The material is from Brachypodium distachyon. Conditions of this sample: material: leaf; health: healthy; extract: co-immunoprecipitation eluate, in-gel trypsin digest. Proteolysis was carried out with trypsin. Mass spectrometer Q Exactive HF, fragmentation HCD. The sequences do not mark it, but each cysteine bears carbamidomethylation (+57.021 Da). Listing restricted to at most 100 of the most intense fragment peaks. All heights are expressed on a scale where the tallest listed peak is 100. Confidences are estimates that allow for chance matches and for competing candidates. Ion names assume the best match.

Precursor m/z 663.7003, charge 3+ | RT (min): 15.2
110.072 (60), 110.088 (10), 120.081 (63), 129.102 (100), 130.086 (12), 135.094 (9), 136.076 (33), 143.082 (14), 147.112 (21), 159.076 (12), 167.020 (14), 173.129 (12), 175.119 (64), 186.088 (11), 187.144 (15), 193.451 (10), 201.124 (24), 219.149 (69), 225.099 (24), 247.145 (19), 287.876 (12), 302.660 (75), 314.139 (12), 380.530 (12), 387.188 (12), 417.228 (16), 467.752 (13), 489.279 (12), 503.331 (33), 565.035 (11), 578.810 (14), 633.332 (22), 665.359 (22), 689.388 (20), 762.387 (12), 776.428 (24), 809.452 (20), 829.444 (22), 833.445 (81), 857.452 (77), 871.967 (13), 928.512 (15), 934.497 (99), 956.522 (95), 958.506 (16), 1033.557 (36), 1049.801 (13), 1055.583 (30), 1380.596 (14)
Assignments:
120.08	F immonium
159.08	TG internal
173.13	VT-CO internal
175.12	y1
201.12	VT internal
219.15	a2
247.15	b2
417.23	y8^2
467.75	y9^2
503.33	y4
689.39	y6
776.43	y7
833.45	y8
857.45	b7
871.97	y16^2
934.50	y9
956.52	b8
1033.56	y10
1055.58	b9
Best match: FVPRDELVVTGSADKTVR
Assignment confidence: confident
Other candidates: none found
Mods: none | Formula: C87H145N25O28 | Explained intensity: 55% | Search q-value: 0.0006 | Protein: Pre-mRNA-processing factor 19 (LOC100829617, I1I4J3) | Species: Brachypodium distachyon | Measured neutral mass: 1988.079 Da | Order not fixed by the main ion series: F1-V2, P3-L7, A13-D14, K15-V17